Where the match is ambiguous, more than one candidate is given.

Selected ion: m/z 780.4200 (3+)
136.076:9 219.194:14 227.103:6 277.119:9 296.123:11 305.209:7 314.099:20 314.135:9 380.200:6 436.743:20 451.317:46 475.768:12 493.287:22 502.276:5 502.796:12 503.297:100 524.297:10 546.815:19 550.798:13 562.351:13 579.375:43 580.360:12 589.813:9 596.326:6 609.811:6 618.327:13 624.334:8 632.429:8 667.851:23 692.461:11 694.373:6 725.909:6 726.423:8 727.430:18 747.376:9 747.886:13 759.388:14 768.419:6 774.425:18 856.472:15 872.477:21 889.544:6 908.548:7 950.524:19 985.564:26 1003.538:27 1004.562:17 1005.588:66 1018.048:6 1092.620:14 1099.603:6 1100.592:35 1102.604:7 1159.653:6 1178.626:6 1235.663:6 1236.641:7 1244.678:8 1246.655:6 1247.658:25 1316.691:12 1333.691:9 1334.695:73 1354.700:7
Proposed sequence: [iTRAQ8plex]-YQYLIDFSPESIQK[iTRAQ8plex] (prob. 0.90)
Formula: C95[13C]14H167N23[15N]2O31
Calculated monoisotopic mass: 2338.2670 Da
Precursor error: -12.3 ppm
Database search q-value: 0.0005
Residues the ladder does not order: Y1-Q2, P9-S11
Peak labels: 136.08 (immonium Y); 227.10 (internal-PE); 296.12 (internal-SPE-H2O); 314.14 (internal-SPE); 451.32 (y1); 503.30 (y6 2+); 546.82 (y7 2+); 562.35 (y2-NH3); 579.38 (y2); 596.33 (b2); 692.46 (y3); 759.39 (b3); 774.43 (precursor-H2O 3+); 872.48 (b4); 985.56 (b5); 1005.59 (y6); 1092.62 (y7); 1100.59 (b6); 1247.66 (b7); 1316.69 (b8-H2O); 1334.70 (b8); 1354.70 (y9)

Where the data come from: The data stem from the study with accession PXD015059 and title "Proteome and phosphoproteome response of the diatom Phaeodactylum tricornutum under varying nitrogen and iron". Derived from Phaeodactylum tricornutum. Conditions of this sample: material: cells. Digestion protease: trypsin. Instrument = LTQ Orbitrap Velos.